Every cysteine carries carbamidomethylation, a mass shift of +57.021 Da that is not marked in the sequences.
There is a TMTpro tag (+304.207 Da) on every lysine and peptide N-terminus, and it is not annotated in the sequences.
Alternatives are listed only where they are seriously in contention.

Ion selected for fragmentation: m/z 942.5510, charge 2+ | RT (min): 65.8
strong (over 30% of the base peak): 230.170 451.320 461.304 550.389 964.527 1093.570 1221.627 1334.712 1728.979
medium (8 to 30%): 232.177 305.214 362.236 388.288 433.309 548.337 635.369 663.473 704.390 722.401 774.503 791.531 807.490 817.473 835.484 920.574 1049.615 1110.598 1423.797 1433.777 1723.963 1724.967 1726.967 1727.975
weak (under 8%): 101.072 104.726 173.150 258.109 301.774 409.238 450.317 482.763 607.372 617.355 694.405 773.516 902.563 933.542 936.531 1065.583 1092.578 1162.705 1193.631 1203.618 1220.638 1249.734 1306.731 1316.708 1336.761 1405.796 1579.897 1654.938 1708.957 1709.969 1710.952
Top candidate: GVSSSLEEQLVK (confidence 99%)
PTMs: only the fixed ones
Calculated monoisotopic mass: 1883.0861 Da
Mass error: +0.7 ppm
Matched intensity: 73%
Cleavages seen: 11 of 11
Neutral mass: 1883.087 Da
Order not fixed by the main ion series: none
Explained peaks:
451.320 → y1
550.389 → y2
1221.627 → b9
964.527 → b7
1334.712 → b10
461.304 → b2
1093.570 → b8
663.473 → y3
722.401 → b5
362.236 → b1
835.484 → b6
305.214 → cleaved tag
1433.777 → b11
548.337 → b3
791.531 → y4
433.309 → a2
635.369 → b4
920.574 → y5
1049.615 → y6
1423.797 → y10
807.490 → a6
704.390 → b5-H2O
774.503 → y4-NH3
817.473 → b6-H2O
1193.631 → a9
933.542 → p-H2O^2
936.531 → a7
1162.705 → y7
1336.761 → y9
694.405 → a5
607.372 → a4
1249.734 → y8
617.355 → b4-H2O
773.516 → y4-H2O
258.109 → int(EQ)
902.563 → y5-H2O
1203.618 → b9-H2O
1316.708 → b10-H2O
1405.796 → y10-H2O
101.072 → imm Q

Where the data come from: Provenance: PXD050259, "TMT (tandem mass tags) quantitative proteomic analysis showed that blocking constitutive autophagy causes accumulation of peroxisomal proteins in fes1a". Sample origin: Arabidopsis thaliana. Recorded for this sample: material: seedlings; medium: MS solid medium. Digested with trypsin. Tandem mass spectra were obtained on Q Exactive HF by means of HCD fragmentation.